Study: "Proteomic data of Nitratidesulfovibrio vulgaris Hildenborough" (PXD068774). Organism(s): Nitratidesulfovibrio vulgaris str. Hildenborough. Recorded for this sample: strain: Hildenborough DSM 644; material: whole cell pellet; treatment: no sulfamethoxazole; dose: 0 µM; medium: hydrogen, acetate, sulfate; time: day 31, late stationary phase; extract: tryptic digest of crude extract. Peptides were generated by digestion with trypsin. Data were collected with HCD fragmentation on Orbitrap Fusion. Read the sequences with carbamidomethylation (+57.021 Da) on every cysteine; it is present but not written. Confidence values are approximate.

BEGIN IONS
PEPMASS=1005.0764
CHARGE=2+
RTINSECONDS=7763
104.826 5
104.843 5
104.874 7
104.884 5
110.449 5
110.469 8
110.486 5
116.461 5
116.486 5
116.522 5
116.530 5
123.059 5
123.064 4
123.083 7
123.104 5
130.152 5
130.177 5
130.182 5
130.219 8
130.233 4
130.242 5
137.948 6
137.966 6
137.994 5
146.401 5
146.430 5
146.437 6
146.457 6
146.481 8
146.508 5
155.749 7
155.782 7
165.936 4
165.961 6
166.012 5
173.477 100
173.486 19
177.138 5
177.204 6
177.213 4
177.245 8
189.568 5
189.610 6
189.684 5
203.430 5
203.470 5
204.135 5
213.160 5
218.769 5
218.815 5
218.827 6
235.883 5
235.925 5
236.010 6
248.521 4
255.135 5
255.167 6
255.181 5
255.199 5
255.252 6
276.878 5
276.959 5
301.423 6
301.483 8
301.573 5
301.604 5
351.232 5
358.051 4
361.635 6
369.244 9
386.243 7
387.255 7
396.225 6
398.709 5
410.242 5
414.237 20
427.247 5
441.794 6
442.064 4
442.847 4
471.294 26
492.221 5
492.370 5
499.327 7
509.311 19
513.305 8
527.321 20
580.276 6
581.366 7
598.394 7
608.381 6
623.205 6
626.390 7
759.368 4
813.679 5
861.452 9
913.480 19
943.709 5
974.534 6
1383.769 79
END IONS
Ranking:
1. VLGSGLVPGAAILFGGEPGIGK (90%)
Modifications: none
Bonds covered: 8 of 21
Protein: DNA repair protein RadA (radA, Q72BP4)
Location: 81-102
Neutral mass: 2008.138 Da
Order not shown by the fragments: V1-L2, G3-G5, P8-I12, F14-E17, P18-I20, G21-K22
Labelled peaks: 204.135 (y2); 213.160 (b2); 386.243 (a5); 396.225 (b5-H2O); 410.242 (internal PGAAI); 414.237 (b5); 471.294 (y5); 499.327 (a6); 509.311 (b6-H2O); 527.321 (b6); 598.394 (a7); 608.381 (b7-H2O); 626.390 (b7); 861.452 (y9); 974.534 (y10); 1383.769 (y15)